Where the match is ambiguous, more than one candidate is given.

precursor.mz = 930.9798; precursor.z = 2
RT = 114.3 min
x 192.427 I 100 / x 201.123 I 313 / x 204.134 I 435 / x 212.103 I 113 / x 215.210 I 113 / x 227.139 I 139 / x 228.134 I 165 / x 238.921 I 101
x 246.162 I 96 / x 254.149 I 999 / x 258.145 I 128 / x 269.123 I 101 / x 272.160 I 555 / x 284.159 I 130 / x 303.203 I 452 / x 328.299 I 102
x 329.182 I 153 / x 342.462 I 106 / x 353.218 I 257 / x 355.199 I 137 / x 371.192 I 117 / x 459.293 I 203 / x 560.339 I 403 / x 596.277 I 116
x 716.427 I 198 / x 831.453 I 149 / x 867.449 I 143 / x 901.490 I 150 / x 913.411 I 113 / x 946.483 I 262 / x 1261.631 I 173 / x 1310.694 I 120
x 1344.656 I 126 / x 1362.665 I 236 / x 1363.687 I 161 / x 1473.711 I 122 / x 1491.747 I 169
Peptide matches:
  GITVQTSDLDDGVTGVVGK | 99%
PTMs: none
Molecular formula: C78H133N21O31
Monoisotopic mass: 1859.9476 Da
Precursor error: -1.4 ppm
Intensity explained: 70%
Backbone bonds with an ion: 10 of 18
Order taken from the database: G1-T3, V4-Q5, S7-L9, G12-V13, G15-V16, G18-K19
Assigned peaks:
x 192.427 I 100 ion ? / x 201.123 I 313 ion internal TV / x 204.134 I 435 ion y2 / x 212.103 I 113 ion ? / x 215.210 I 113 ion ? / x 227.139 I 139 ion ? / x 228.134 I 165 ion internal VQ / x 238.921 I 101 ion ?
x 246.162 I 96 ion ? / x 254.149 I 999 ion b3-H2O / x 258.145 I 128 ion internal GVT / x 269.123 I 101 ion ? / x 272.160 I 555 ion b3 / x 284.159 I 130 ion ? / x 303.203 I 452 ion y3 / x 328.299 I 102 ion ?
x 329.182 I 153 ion internal TVQ / x 342.462 I 106 ion ? / x 353.218 I 257 ion b4-H2O / x 355.199 I 137 ion ? / x 371.192 I 117 ion ? / x 459.293 I 203 ion y5 / x 560.339 I 403 ion y6 / x 596.277 I 116 ion ?
x 716.427 I 198 ion y8 / x 831.453 I 149 ion y9 / x 867.449 I 143 ion ? / x 901.490 I 150 ion ? / x 913.411 I 113 ion ? / x 946.483 I 262 ion y10 / x 1261.631 I 173 ion y13 / x 1310.694 I 120 ion ?
x 1344.656 I 126 ion y14-H2O / x 1362.665 I 236 ion y14 / x 1363.687 I 161 ion ? / x 1473.711 I 122 ion y15-NH3 / x 1491.747 I 169 ion ?

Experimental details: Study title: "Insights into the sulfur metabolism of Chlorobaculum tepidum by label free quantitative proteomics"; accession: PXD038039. The sample comes from Chlorobaculum tepidum TLS. Experimental condition: material: whole cell lysate; time: 20 hours post incubation. Cleaved with trypsin. Fragmentation used: HCD.